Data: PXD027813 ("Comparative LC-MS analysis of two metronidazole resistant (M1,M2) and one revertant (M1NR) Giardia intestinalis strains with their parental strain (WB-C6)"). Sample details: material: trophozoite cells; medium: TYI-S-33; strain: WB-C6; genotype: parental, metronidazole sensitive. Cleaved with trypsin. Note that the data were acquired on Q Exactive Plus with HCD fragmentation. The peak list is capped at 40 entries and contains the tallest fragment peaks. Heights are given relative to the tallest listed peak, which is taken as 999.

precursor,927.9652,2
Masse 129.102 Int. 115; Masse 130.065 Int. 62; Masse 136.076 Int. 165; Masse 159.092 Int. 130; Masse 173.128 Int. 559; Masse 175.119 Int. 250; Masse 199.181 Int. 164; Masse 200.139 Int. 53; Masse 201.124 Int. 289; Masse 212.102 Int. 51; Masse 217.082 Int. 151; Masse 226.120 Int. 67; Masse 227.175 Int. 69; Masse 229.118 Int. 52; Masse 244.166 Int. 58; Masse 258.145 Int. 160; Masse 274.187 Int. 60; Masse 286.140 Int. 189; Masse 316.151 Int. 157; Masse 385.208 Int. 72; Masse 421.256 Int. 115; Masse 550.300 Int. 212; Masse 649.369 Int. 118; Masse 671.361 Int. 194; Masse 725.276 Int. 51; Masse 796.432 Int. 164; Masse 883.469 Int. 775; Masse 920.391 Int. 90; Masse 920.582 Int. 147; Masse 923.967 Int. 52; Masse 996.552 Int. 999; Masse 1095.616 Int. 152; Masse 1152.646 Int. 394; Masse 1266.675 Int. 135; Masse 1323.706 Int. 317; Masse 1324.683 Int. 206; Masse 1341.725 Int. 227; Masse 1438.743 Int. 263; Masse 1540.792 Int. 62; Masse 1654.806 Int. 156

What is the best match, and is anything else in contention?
{"SIDTDGNGVISFVEFVR": "99%"}

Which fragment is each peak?
  996.552 y8
  883.469 y7
  173.128 a2
  1152.646 y10
  1323.706 y12
  201.124 b2
  1438.743 y13
  175.119 y1
  550.300 y4
  796.432 y6
  316.151 b3
  1654.806 y15
  1095.616 y9
  217.082 int(DT)
  1266.675 y11
  649.369 y5
  421.256 y3
  274.187 y2
  229.118 int(ID)

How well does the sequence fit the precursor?
Calculated m/z 927.9652 implies an error of -0.1 ppm.